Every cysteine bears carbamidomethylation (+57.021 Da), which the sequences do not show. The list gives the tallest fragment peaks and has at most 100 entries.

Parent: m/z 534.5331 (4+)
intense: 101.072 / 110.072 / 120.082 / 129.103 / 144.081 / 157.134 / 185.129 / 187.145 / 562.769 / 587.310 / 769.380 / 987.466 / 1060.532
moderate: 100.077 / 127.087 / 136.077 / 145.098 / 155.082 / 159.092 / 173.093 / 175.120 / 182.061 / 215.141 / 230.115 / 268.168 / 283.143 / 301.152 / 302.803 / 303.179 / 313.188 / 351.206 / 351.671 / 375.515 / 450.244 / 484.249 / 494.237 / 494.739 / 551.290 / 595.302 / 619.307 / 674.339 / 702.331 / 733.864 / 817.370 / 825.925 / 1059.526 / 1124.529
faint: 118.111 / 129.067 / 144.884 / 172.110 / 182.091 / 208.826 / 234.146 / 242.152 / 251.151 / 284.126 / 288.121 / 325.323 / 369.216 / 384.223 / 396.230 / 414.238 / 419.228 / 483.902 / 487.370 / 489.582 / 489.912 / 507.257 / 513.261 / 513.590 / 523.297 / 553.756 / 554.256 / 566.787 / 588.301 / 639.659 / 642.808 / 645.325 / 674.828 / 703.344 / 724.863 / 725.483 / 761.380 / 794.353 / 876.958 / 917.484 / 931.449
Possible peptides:
- ALQATLATQLHGIDDHFQR (confident, 99%)
PTMs: none; Backbone bonds with an ion: 15 of 18
Peak annotations:
  175.120 y1 +R
  303.179 y2 +Q
  450.244 y3 +F
  587.310 y4 +H
  702.331 y5 +D
  351.671 y5^2+
  817.370 y6 +D
  987.466 y8 +GI
  494.237 y8^2+
  1124.529 y9 +H
  562.769 y9^2+
  375.515 y9^3+
  619.307 y10^2+ +L
  733.864 y12^2+ +TQ
  489.582 y12^3+
  769.380 y13^2+ +A
  513.261 y13^3+
  825.925 y14^2+ +L
  185.129 b2 +AL
  313.188 b3 +Q
  384.223 b4 +A
  553.756 y9-18^2+
  554.256 y9-17^2+
  674.339 y11-18^2+
  674.828 y11-17^2+
  724.863 y12-18^2+
  157.134 a2
  145.098 AT-28 internal
  155.082 AT-18 internal
  173.093 AT internal
  187.145 TL-28 internal
  215.141 TL internal
  230.115 TQ internal
  242.152 LQ internal
  251.151 LH internal
  283.143 QAT-18 internal
  301.152 QAT internal
  414.238 LQAT internal
  101.072 Imm-Q
  110.072 Imm-H
  120.082 Imm-F
  489.912 y12^3+ isotope
  494.739 y8^2+ isotope
  513.590 y13^3+ isotope

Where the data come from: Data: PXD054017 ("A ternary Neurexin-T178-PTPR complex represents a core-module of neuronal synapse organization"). Organisms in this study: Mus musculus and Rattus norvegicus. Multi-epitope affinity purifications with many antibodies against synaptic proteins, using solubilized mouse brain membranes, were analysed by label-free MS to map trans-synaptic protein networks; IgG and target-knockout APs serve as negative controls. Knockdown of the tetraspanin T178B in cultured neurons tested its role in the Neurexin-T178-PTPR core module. Enzyme: trypsin. Fragmentation method: HCD.